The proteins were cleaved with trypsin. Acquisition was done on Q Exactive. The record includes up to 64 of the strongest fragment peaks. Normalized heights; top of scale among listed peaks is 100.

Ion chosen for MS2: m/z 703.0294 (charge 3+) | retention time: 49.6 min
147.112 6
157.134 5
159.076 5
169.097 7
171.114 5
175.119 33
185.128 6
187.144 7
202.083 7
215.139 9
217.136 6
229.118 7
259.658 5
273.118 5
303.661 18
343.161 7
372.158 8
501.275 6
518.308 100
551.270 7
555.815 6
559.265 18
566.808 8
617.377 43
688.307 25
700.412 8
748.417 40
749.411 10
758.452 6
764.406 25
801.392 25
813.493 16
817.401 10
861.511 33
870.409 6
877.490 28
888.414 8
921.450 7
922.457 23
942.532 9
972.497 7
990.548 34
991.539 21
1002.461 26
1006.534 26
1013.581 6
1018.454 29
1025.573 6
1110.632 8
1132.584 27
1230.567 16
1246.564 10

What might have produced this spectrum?
1. VRDEMGLSNVEIM[+15.9949]VPFVR (prob. 99%)

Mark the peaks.
175.119 is y1; 518.308 is y4; 259.658 is y4²⁺; 617.377 is y5; 764.406 is y6; 877.490 is y7; 1006.534 is y8; 688.307 is b6; 801.392 is b7; 888.414 is b8; 1002.461 is b9; 551.270 is b10²⁺; 1230.567 is b11; 700.412 is y6-CH4SO; 813.493 is y7-CH4SO; 942.532 is y8-CH4SO; 870.409 is b8-H2O; 171.114 is int(GL); 202.083 is int(SN); 229.118 is int(VE); 343.161 is int(NVE)

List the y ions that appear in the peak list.
y1, y4, y5, y6, y7 and y8.

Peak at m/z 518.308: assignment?
Peak at m/z 518.308, assigned y4: the last 4 residues (PFVR), charge 1+.

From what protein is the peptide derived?
Phosphoenolpyruvate synthase (WM16_15400, A0A107JFY2, Burkholderia ubonensis), residues 638 to 655; it is shared, with other genes numbering 9.

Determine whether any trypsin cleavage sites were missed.
Missed sites: 1, after R2.